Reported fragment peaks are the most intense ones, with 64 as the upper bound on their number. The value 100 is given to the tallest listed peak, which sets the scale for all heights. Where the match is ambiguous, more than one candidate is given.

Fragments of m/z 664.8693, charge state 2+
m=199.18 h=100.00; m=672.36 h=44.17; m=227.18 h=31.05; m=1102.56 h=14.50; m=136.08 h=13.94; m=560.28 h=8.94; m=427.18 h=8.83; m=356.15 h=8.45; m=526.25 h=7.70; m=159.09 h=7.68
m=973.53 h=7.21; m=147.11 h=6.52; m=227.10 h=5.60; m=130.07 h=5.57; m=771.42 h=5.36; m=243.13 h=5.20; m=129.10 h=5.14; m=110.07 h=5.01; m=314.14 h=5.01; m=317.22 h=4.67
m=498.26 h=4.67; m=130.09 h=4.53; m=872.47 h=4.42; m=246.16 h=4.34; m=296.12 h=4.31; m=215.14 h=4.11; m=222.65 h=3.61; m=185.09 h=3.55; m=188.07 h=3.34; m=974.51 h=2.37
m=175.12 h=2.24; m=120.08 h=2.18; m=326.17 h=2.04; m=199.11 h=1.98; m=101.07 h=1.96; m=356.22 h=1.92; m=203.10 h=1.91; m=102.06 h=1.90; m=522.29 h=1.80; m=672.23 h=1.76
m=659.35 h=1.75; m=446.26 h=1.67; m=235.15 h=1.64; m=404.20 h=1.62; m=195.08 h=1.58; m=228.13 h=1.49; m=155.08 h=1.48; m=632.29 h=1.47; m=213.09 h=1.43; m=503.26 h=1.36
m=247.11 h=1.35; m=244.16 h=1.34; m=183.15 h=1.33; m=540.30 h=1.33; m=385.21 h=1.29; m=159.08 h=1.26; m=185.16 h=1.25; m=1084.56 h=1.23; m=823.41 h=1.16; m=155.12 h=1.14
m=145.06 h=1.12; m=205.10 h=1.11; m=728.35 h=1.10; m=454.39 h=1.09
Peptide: LIETTVPEEAVK
Est. probability: 0.99
PTMs: none
Calculated monoisotopic mass: 1327.7235 Da
Precursor mass error: +0.4 ppm
Share of listed intensity explained: 73%
Bond coverage: 8 of 11
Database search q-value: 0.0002
Species: Sordaria macrospora
Observed mass: 1327.724 Da
Order not shown by the fragments: P7-E8, A10-V11
Ions assigned:
ion	m/z
imm E	102.06
y1-18	129.10
y1-17	130.09
y1	147.11
int TT-18	185.09
int PE-28	199.11
a2	199.18
int TT	203.10
int IE-28	215.14
int PE	227.10
b2	227.18
int IE	243.13
y3	317.22
int VPE	326.17
int PEE	356.15
b3	356.22
int PEEA	427.18
y4	446.26
int PEEAV	526.25
b5-18	540.30
y6	672.36
y7	771.42
y8	872.47
y9	973.53
y10-18	1084.56
y10	1102.56

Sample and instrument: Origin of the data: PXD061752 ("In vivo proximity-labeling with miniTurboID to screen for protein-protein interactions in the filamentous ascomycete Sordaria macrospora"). The specimen is from Sordaria macrospora. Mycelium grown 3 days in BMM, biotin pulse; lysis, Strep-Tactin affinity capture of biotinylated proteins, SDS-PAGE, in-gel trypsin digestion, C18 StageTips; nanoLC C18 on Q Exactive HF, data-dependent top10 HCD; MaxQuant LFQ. Proteins were cut into peptides with trypsin. What were the spectra measured on? Q Exactive HF. Where isotope peaks gave a fragment's charge, it was converted to its singly charged m/z.